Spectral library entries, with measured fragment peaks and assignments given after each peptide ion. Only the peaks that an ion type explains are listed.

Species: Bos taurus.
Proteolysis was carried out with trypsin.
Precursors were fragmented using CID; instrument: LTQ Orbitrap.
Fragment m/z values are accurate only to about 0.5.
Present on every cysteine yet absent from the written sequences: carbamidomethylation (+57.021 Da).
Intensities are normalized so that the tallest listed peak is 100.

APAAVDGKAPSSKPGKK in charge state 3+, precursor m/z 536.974
- 311.05 (23) [b4+]
- 415.06 (100) [y8++]
- 429.30 (22) [y4+]
- 488.32 (54) [b16+++]
- 591.27 (51) [b13++ or y12-H2O++]
- 600.56 (69) [y12++]
- 676.40 (70) [y14-H2O++]
- 685.81 (86) [y14++]
- 712.04 (76) [y15-H2O++]
- 721.04 (89) [y15++]
- 732.02 (88) [b16++]
- 769.78 (52) [y16++]
Chance of being right: 99%

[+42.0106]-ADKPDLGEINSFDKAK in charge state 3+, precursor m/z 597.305
- 346.25 (15) [y3+]
- 462.01 (12) [y8++]
- 521.46 (14) [y14+++]
- 552.26 (6) [b5-NH3+]
- 569.39 (14) [b5+]
- 608.33 (6) [y5+]
- 611.72 (9) [y11++]
- 656.52 (9) [b12-H2O++]
- 682.44 (9) [b6+]
- 695.47 (26) [y6+]
- 708.54 (17) [y13-H2O++]
- 717.73 (100) [y13++]
- 739.54 (5) [b7+]
- 792.47 (25) [y7-NH3+]
- 809.41 (52) [y7+]
- 810.38 (12) [y7+ 13C]
- 839.18 (5) [y15++]
- 922.50 (6) [y8+]
- 981.56 (8) [b9+]
Chance of being right: 99%

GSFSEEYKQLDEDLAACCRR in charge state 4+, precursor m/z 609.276
- 453.81 (7) [y7++]
- 490.24 (2) [b5-H2O+]
- 545.77 (3) [y13+++]
- 575.81 (18) [y9++]
- 633.31 (23) [y10++ or y4-H2O+]
- 637.26 (10) [b6+]
- 643.25 (9) [y15+++ or b11++]
- 686.45 (25) [y16+++]
- 689.96 (10) [y11++]
- 715.24 (68) [y17+++]
- 754.09 (11) [y12++]
- 764.40 (100) [y18+++]
Chance of being right: 99%

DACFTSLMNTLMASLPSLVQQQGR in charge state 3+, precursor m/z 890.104
- 488.27 (9) [y4+]
- 506.83 (17) [y9++]
- 616.43 (9) [y5+]
- 708.05 (5) [y13++]
- 715.49 (12) [y6+]
- 729.18 (8) [b13++]
- 777.42 (6) [b7-H2O+]
- 795.60 (4) [b7+]
- 820.25 (26) [b15-H2O++]
- 829.06 (5) [b15++]
- 915.63 (4) [y8+]
- 1012.78 (100) [y9+]
- 1013.70 (27) [y9+ 13C]
- 1037.74 (4) [y19++]
- 1040.44 (4) [b9+]
- 1161.94 (5) [y21++]
- 1254.46 (9) [b11+]
- 1283.70 (5) [y12+]
- 1456.90 (4) [b13+]
Chance of being right: 99%